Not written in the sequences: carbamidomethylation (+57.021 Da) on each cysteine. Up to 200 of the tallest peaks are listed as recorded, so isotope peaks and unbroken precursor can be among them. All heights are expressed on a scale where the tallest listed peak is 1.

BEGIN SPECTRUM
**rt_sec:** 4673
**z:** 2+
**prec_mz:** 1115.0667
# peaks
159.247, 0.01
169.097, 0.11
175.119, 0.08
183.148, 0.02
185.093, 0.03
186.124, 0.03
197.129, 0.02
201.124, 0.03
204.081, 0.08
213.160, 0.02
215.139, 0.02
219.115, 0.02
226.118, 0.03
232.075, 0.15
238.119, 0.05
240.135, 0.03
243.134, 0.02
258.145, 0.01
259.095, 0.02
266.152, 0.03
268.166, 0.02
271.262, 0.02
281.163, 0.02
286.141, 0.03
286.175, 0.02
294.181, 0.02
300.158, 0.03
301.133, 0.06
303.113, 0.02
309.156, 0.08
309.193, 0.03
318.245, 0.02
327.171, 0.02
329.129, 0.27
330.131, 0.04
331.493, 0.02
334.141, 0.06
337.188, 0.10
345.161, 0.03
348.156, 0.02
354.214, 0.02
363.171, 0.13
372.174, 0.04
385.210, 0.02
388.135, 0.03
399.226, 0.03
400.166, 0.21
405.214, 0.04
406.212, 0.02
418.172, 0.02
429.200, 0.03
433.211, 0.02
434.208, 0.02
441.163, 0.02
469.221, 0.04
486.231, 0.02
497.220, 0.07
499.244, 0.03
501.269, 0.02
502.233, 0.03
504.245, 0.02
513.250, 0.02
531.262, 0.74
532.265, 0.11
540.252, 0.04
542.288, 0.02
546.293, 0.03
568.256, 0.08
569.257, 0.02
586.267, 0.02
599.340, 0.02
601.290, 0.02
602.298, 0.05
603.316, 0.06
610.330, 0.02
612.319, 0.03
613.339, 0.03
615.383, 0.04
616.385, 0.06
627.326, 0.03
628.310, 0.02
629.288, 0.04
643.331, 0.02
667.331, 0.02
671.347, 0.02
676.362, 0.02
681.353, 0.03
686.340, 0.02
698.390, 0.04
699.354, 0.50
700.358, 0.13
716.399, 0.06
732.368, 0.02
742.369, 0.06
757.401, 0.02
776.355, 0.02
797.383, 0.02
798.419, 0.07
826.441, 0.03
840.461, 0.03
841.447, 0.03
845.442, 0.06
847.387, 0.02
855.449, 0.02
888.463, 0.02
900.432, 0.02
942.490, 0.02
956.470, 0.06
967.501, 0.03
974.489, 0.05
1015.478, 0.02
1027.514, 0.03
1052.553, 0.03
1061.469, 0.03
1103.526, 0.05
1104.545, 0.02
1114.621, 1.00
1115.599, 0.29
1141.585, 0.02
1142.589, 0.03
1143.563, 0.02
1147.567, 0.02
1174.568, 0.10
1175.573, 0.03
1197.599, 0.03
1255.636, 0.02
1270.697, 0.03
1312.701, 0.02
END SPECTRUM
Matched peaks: 363.171: y3 +CAL, 434.208: y4 +A, 531.262: y5 +P, 602.298: y6 +A, 699.354: y7 +P, 798.419: y8 +V, 1255.636: y13, 219.115: b2 +FA, 334.141: b3 +D, 433.211: b4 +V, 546.293: b5 +L, 603.316: b6 +G, 716.399: b7 +L, 845.442: b8 +E, 974.489: b9 +E, 1103.526: b10 +E, 1174.568: b11 +A, 345.161: y3-H2O, 698.390: b7-H2O, 956.470: b9-H2O, 405.214: a4, 240.135: int. APA, 258.145: int. LGS, 266.152: int. PAP, 268.166: int. VPA, 286.141: int. ADV, 300.158: int. GLE, 303.113: int. ACA, 329.129: int. PAC, 330.131: int. EEA, 337.188: int. PAPA, 385.210: int. DVLG, 388.135: int. EEE, 399.226: int. ADVL, 400.166: int. APAC, 429.200: int. GLEE, 497.220: int. PAPAC, 568.256: int. PAPACA, 532.265: y5+i, 569.257: int. PAPACA+i, 700.358: y7+i, 1175.573: b11+i
Candidates: {"FADVLGLEEEALGSVPAPACAL": "very high, 99%"}
Mods: only the fixed ones
Calculated monoisotopic mass: 2228.1035 Da
Precursor error: +6.9 ppm
Bonds covered: 16 of 21
From protein: Ubiquitin carboxyl-terminal hydrolase (UCHL1, A0A6J2DG73)
Residues: 28-49
Species: Zalophus californianus
Order not fixed by the main ion series: F1-A2, L12-S14, C20-L22

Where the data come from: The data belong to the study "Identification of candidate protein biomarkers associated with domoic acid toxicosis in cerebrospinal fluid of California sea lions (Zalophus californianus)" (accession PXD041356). Source species: Zalophus californianus. Enzymatic digestion was performed using trypsin. Instrument | Orbitrap Fusion Lumos.